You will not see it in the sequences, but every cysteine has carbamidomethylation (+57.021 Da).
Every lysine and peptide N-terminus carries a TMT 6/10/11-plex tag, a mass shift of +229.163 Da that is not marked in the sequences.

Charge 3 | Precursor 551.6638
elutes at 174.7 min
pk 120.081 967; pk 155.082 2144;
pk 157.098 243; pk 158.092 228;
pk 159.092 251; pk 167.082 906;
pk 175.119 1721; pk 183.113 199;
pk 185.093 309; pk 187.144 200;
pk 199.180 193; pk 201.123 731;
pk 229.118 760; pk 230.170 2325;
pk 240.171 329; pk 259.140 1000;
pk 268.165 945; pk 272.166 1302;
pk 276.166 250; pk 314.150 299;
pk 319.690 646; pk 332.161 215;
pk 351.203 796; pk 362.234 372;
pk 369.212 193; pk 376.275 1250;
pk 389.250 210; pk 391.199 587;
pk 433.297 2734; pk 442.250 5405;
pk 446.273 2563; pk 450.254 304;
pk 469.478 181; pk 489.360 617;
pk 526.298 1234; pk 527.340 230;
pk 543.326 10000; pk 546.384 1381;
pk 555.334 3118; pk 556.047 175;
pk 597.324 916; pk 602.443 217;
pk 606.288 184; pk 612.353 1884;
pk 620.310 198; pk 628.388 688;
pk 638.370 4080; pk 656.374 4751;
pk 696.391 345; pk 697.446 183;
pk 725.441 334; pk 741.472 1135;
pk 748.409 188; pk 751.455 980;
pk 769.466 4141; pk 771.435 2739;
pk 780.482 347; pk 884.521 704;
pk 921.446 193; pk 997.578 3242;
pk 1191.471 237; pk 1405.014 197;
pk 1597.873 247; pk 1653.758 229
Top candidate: PDLTLIDLPGITR
Est. probability: 0.60
Close rivals: PDLTIIDLPGITR, probability 0.35
Measured neutral mass: 1651.970 Da
Interpreted peaks, assuming the first:
155.082,PG internal
158.092,y(1)-NH3
175.119,y(1)
201.123,DL-CO internal
229.118,DL internal
230.170,intact tag
259.140,y(2)-NH3
268.165,LPG internal
272.166,y(5)²⁺
276.166,y(2)
369.212,PGIT internal
389.250,y(3)
442.250,b(2)
446.273,y(4)
526.298,y(5)-NH3
527.340,a(3)
543.326,y(5)
555.334,b(3)
638.370,b(4)-H2O
741.472,a(5)
751.455,b(5)-H2O
769.466,b(5)
771.435,y(7)
884.521,y(8)
997.578,b(7)

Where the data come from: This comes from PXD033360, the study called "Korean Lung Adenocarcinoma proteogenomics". The biological material was derived from Homo sapiens. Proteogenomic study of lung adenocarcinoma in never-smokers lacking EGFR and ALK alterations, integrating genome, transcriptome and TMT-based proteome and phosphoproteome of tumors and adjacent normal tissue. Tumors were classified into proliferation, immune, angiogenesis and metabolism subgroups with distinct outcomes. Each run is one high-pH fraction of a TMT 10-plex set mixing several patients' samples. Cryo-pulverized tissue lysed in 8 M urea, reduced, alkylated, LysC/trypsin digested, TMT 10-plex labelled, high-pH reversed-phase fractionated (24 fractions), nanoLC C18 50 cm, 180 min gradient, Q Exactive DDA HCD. Conditions of this sample: material: lung tissue; clinical group: never-smoker lung adenocarcinoma without EGFR or ALK alteration; extract: tryptic peptides, high-pH reversed-phase fraction, global proteome; fraction: 14. Protein cleavage by trypsin. The measurements used Q Exactive as the mass spectrometer and HCD for fragmentation.